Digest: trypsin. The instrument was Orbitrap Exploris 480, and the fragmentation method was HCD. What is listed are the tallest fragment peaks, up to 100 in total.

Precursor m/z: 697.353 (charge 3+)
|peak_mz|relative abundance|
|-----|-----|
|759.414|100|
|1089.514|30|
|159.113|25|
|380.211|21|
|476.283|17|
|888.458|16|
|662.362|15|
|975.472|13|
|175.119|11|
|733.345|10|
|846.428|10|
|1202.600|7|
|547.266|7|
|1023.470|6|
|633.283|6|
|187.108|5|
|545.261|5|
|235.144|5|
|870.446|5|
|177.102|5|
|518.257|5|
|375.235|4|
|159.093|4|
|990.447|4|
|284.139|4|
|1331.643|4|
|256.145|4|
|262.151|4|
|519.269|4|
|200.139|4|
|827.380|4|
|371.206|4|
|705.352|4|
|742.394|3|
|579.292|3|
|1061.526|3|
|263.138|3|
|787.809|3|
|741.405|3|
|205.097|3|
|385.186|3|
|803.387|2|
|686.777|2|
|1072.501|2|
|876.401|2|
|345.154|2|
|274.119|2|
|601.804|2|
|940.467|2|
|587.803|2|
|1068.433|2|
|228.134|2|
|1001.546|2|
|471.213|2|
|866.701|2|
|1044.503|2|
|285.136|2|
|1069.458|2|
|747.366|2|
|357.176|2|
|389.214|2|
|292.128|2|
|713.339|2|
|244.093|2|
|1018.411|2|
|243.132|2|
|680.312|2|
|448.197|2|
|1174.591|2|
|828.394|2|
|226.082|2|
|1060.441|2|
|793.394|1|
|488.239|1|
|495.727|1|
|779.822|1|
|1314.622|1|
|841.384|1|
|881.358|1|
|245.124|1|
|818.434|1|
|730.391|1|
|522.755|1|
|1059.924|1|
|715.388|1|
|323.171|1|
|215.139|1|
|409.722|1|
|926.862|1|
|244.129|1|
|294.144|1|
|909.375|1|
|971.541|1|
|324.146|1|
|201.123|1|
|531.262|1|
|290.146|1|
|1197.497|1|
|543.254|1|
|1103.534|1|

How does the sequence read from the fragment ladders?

The precursor is at m/z 697.353, its charge is 3+, and its neutral mass is 2089.037 Da.

The y series goes from the C-terminus, and its starting value is water plus a proton (19.018):
y1 175.119: +156.101 = R
y2 262.151: +87.032 = S
y3 375.235: +113.084 = L/I
y4 476.283: +101.048 = T
y5 662.362: +186.079 = W
y6 759.414: +97.052 = P
y7 888.458: +129.044 = E
y8 1001.546: +113.088 = L/I
From the final y ion to the full peptide (MH+): 1088.50 = a gap (residues unknown)

Series: b; read from: N-terminus; start: a proton (1.007):
b2 263.138: +262.131 = maybe V + Y; order not shown
b4 547.266: +284.128 = maybe F + H; order not shown
b5 733.345: +186.079 = W
b6 846.428: +113.083 = L/I
b7 975.472: +129.044 = E
b8 1089.514: +114.042 = N
b9 1202.600: +113.086 = L/I
b10 1331.643: +129.043 = E

Partial sequence: [262.131 Da][284.128 Da]WLENLEPWTLSR. L stands for leucine or isoleucine, which have the same mass.

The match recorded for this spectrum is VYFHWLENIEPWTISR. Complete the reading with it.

The gap of 262.131 is VY, calculated 262.132.
The gap of 284.128 is FH, calculated 284.127.
Total: 2089.042 Da calculated, 2089.037 Da from the precursor.

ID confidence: secure
Peak annotations:
159.093 immonium W
175.119 y1
200.139 internal-NI-CO
201.123 internal-IS
215.139 internal-TI
226.082 internal-EN-H2O
228.134 internal-NI
235.144 a2
243.132 internal-LE
244.093 internal-EN
256.145 internal-PW-CO
262.151 y2
263.138 b2
284.139 internal-PW
285.136 internal-FH
323.171 y5-NH3++
324.146 internal-HW
357.176 internal-LEN
371.206 y6-H2O++
375.235 y3
380.211 y6++
385.186 internal-PWT
448.197 internal-YFH
471.213 internal-FHW
476.283 y4
488.239 b7++
519.269 a4
543.254 internal-WLEN
545.261 b8++
547.266 b4
601.804 b9++
662.362 y5
705.352 a5
733.345 b5
741.405 y6-H2O
742.394 y6-NH3
759.414 y6
818.434 a6
846.428 b6
870.446 y7-H2O
888.458 y7
975.472 b7
1001.546 y8
1061.526 a8
1089.514 b8
1202.600 b9
1314.622 b10-NH3
1331.643 b10